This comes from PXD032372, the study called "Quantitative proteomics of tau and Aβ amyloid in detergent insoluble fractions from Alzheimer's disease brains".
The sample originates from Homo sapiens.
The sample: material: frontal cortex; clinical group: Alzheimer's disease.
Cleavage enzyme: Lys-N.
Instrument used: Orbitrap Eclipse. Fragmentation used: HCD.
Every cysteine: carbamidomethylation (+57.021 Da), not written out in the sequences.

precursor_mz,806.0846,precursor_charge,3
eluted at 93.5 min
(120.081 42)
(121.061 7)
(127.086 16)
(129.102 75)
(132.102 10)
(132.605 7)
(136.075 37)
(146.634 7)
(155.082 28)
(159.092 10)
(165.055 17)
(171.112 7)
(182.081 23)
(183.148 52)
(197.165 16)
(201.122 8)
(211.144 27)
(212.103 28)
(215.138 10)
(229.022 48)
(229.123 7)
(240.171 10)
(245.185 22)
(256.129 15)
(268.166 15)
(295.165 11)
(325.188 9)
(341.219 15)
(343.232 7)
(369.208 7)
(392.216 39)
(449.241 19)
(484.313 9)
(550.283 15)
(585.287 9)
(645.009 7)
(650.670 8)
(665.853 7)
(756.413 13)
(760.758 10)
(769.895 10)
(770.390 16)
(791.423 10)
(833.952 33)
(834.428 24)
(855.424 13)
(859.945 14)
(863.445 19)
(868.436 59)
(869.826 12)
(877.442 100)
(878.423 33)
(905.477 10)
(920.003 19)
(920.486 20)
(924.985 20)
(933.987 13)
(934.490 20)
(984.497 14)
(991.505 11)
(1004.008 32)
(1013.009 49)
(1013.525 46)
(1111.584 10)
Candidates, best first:
- KLLEGEETRFSTFAGSITGPLY (90%)
Mods: none
Elemental formula: C110H170N26O35
Calculated mass: 2415.2322 Da
Share of listed intensity explained: 42%
Protein: Neurofilament medium polypeptide (NEFM, P07197)
Protein positions: 403-424
Species: Homo sapiens
Observed mass: 2415.232 Da
Specificity: one end was not made by the enzyme
Residues whose order the peaks leave open: K1-E4, G5-F13, A14-S16
Fragment matches: {"y1": 182.081, "y2": 295.165, "y3": 392.216, "y4": 449.241, "y5": 550.283, "b4": 484.313, "b13++": 769.895, "b16++": 877.442, "b17++": 933.987, "b18++": 984.497, "b19++": 1013.009, "b16-H2O++": 868.436, "b17-H2O++": 924.985, "b19-H2O++": 1004.008, "int TGP": 256.129, "int GPL": 268.166, "Imm-F": 120.081, "Imm-Y": 136.075, "b13++ isotope": 770.390, "b17++ isotope": 934.490}